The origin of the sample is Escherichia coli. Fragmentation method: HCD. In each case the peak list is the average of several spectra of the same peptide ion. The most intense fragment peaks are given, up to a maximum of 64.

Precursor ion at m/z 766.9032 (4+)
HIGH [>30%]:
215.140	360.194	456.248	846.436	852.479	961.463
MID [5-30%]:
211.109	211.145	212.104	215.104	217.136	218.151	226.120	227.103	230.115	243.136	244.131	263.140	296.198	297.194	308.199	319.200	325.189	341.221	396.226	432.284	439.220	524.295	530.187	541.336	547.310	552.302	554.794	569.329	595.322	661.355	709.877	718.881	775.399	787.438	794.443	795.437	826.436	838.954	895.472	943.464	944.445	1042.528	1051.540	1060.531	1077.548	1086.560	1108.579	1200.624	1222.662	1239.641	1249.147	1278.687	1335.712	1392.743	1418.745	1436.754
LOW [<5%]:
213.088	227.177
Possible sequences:
1) INLDIPGAVAQALREDLGGTVDANNDITAK - 99%
Monoisotopic mass: 3063.5837 Da
Bond coverage: 15 of 29
Protein's organism: Escherichia coli
Stretches of unproven order: I1-L3, P6-A8, A10-D16, L17-T20, A29-K30
What each peak is: 211.109 is b2-NH3, 211.145 is internal-IP, 215.104 is internal-VD, 215.140 is internal-IT, 218.151 is y2, 226.120 is internal-PGA, 319.200 is y3, 325.189 is internal-PGAV, 341.221 is b3, 396.226 is internal-PGAVA, 432.284 is y4, 439.220 is b4-NH3, 456.248 is b4, 541.336 is a5, 547.310 is y5, 552.302 is b5-NH3, 569.329 is b5, 661.355 is y6, 775.399 is y7, 794.443 is b8, 795.437 is b8 iso1, 838.954 is b16++, 846.436 is y8, 944.445 is y9-NH3, 961.463 is y9, 1042.528 is y10-H2O, 1060.531 is y10, 1077.548 is y21-H2O++, 1086.560 is y21++, 1239.641 is y25-H2O++